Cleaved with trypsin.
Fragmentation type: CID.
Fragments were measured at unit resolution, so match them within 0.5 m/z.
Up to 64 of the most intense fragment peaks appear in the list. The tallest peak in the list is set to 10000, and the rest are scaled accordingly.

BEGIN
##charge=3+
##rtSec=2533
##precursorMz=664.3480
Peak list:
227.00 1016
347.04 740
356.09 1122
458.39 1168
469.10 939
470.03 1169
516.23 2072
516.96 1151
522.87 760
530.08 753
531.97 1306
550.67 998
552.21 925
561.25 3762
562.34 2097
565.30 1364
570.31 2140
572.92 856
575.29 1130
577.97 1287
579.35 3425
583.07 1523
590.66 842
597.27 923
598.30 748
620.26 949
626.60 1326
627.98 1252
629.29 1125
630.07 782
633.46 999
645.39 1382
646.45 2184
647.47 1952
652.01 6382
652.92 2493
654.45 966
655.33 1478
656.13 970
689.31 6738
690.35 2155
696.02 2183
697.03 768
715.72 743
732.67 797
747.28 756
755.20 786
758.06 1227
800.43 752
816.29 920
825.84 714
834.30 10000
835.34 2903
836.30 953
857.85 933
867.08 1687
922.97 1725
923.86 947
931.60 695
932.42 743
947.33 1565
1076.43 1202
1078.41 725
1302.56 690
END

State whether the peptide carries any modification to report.
Yes. Modification list: carbamidomethylation on C13.

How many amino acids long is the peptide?
Its length is 17 residues.

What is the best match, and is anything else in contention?
  RYAGLKPEELPTC(+57.02)ESLK: near certain, 99%

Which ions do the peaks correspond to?
347.04 (y3), 458.39 (b8(2+)), 522.87 (b9(2+)), 561.25 (b5), 570.31 (b10-H2O(2+)), 579.35 (b10(2+)), 627.98 (b11(2+)), 652.01 (y11(2+)), 689.31 (b6), 690.35 (b6 13C), 715.72 (y12(2+)), 816.29 (y7-H2O), 834.30 (y7), 835.34 (y7 13C), 922.97 (b16(2+)), 947.33 (y8), 1076.43 (y9), 1302.56 (y11)